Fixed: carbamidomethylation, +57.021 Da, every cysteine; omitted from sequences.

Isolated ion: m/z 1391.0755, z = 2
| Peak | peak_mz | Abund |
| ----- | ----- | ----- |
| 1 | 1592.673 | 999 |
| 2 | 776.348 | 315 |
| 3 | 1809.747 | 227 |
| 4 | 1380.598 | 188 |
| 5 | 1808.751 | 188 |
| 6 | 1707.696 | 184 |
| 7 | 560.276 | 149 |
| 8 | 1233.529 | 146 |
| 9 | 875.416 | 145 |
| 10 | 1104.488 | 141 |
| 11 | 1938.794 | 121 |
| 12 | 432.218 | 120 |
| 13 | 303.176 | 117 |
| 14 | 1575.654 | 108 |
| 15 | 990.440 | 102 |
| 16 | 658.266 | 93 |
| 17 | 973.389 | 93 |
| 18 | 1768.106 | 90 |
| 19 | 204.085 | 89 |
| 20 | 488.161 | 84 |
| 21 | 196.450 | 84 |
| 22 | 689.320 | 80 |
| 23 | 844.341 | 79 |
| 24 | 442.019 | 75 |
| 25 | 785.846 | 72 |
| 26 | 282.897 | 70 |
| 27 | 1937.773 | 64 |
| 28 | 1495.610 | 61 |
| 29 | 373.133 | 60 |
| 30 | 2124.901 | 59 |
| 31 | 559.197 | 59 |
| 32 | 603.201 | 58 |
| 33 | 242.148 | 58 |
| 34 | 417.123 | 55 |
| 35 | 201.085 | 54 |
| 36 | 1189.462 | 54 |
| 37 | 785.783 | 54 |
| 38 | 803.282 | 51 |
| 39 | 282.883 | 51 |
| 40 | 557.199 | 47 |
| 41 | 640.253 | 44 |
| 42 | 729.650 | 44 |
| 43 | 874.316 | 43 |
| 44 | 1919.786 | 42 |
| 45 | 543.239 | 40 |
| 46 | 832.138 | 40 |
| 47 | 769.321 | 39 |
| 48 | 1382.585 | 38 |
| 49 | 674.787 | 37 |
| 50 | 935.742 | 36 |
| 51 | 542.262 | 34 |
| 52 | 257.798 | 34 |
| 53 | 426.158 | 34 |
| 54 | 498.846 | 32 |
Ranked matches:
#1 VAAEGDDWETDPDFENDVSEQEQR, near certain, 99%
PTMs: none | Monoisotopic mass: 2780.1322 Da | Precursor error: +1.5 ppm | Share of listed intensity explained: 74% | Backbone bonds with an ion: 18 of 23 | Order taken from the database: V1-A3, E4-D6, Q23-R24
Fragment annotation:
- y2, 303.176
- y3, 432.218
- y4, 560.276
- y5, 689.320
- y6, 776.348
- y7, 875.416
- y8, 990.440
- y9, 1104.488
- y10, 1233.529
- y11, 1380.598
- y12, 1495.610
- y13, 1592.673
- y14, 1707.696
- y15, 1808.751
- y16, 1937.773
- b3, 242.148
- b6, 543.239
- b7, 658.266
- b8, 844.341
- b9, 973.389
- b11, 1189.462
- y4-H2O, 542.262
- y13-NH3, 1575.654
- y16-H2O, 1919.786
- b7-H2O, 640.253
- AE internal, 201.085
- AEGD internal, 373.133
- EGDD internal, 417.123
- y15 13C, 1809.747

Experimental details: Species of origin: Sparus aurata. Recorded for this sample: material: skin mucus; treatment: hypoxia. Digestion: trypsin. Acquisition instrument: Q Exactive.